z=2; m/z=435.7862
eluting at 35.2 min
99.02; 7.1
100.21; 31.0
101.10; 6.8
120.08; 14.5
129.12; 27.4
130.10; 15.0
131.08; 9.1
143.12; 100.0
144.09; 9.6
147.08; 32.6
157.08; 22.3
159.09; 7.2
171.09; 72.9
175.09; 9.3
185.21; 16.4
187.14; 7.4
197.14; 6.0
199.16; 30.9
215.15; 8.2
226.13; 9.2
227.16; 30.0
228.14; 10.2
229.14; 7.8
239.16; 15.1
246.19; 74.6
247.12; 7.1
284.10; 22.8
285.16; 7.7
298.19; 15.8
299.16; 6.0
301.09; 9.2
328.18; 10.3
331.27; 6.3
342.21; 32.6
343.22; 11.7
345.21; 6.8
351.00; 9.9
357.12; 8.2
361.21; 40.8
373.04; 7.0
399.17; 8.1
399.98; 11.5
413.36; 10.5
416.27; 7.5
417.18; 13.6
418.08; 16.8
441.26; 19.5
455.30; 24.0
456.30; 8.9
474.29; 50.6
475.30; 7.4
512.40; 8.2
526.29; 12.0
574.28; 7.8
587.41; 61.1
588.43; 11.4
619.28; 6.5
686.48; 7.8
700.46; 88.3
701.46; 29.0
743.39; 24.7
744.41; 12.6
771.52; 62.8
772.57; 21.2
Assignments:
147.08  y1
246.19  y2
361.21  y3
474.29  y4
587.41  y5
700.46  y6
351.00  y6^2+
771.52  y7
171.09  b2
284.10  b3
129.12  y1-H2O
143.12  a2
475.30  y4 isotope
588.43  y5 isotope
701.46  y6 isotope
772.57  y7 isotope
Peptide matches:
1. VALLIDVK, probability 99%
PTMs: none | Molecular formula: C41H75N9O11 | Calculated mass: 869.5586 Da | Matched intensity: 54% | Bond coverage: 7 of 7 | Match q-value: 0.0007 | Protein: Adenylate kinase (adk, B8I800) | Residues: 109-116 | Taxon: Ruminiclostridium cellulolyticum | Observed mass: 869.558 Da | Specificity: one end was not made by the enzyme

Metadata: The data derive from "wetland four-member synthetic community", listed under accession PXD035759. Cell pellets lysed in SDS/DTT buffer at 60 °C, TCA/acetone precipitation, filter-aided sample preparation with Trypsin/LysC digestion; 2D-LC-MS/MS, label-free, on an Orbitrap instrument. The sample: organism: Ruminiclostridium cellulolyticum + Desulfovibrio vulgaris + Methanospirillum hungatei + Methanosaeta concilii; strain: H10 + Hildenborough + JF-1 + GP6; material: cells (quad-culture cell pellet); medium: modified VM medium with 10 g/L cellulose. The proteins had been digested by trypsin. Instrument and fragmentation method: LTQ Orbitrap Elite, HCD. The fragment scans are low resolution (about ±0.5 m/z).